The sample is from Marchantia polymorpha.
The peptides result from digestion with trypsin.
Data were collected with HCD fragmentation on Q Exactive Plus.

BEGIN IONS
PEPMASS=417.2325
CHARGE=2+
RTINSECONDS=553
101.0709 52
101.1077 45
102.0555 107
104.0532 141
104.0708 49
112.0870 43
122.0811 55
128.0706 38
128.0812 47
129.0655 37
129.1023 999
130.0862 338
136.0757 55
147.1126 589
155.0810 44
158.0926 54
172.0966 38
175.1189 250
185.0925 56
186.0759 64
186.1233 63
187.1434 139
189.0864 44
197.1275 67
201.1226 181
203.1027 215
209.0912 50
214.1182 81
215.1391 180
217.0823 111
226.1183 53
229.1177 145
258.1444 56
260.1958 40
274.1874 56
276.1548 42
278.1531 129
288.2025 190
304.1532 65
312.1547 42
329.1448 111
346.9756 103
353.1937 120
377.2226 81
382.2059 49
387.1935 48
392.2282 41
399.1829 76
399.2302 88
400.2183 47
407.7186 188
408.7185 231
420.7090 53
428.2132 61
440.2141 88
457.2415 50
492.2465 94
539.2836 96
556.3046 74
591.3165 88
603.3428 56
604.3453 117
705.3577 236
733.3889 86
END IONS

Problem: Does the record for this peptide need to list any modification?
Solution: Modifications to report: none.

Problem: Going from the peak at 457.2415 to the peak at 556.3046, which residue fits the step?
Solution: The residue matching the gap of 99.0631 is valine (V), residue mass 99.0684.

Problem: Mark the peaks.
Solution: a1 at 101.1077, imm. M at 104.0532, y1-H2O at 129.1023, y1-NH3 at 130.0862, y1 at 147.1126, b2-NH3 at 226.1183, y2 at 278.1531, int. NVD at 329.1448, y3 at 377.2226, precursor-NH3++ at 408.7185, int. NVDV at 428.2132, b4-NH3 at 440.2141, b4 at 457.2415, y4 at 492.2465, b5-NH3 at 539.2836, b5 at 556.3046, y5 at 591.3165, y6 at 705.3577

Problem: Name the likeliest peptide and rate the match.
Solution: KNVDVMK
Conf.: 99%

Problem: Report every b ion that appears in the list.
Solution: b4 and b5.

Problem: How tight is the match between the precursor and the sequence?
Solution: The m/z should be 417.2311 in theory, so the error is +3.3 ppm.

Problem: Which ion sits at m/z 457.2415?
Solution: At m/z 457.2415 the ion is b4, which denotes the first 4 residues (KNVD), charge 1+.

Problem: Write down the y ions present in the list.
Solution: y1, y2, y3, y4, y5 and y6.